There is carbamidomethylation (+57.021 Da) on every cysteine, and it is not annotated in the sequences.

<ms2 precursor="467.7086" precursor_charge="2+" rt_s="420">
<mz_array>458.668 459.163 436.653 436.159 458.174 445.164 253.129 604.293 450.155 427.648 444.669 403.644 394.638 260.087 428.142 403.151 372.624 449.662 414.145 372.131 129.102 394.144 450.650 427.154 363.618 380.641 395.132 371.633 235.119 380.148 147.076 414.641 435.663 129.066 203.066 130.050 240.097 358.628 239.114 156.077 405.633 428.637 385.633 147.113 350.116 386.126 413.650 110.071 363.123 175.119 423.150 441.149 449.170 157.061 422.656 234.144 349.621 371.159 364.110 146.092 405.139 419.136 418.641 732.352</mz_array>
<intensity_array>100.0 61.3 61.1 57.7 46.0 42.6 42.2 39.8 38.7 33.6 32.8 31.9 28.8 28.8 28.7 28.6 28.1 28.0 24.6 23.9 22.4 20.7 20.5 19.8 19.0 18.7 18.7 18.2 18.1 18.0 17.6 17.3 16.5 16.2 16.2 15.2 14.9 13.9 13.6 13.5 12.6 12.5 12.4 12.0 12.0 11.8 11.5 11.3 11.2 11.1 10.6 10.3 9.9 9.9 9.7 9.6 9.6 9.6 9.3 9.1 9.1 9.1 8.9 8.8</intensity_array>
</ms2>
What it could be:
- SDGAPASDSK (moderate, 70%)
- anything else (very weak, 30%)
Measured neutral mass: 933.403 Da
Peak assignments:
  604.293 y(6)
  260.087 b(3)
  129.102 y(1)-H2O
  203.066 b(2)
  147.113 y(1)
  234.144 y(2)
  732.352 y(8)

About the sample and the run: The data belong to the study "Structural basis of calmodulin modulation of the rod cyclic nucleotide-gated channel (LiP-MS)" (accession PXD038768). The origin of the sample is Bos taurus. Experimental condition: material: rod outer segment membranes. Protease for the digest: trypsin. For these measurements the instrument was Orbitrap Exploris 480 and fragmentation was done by HCD.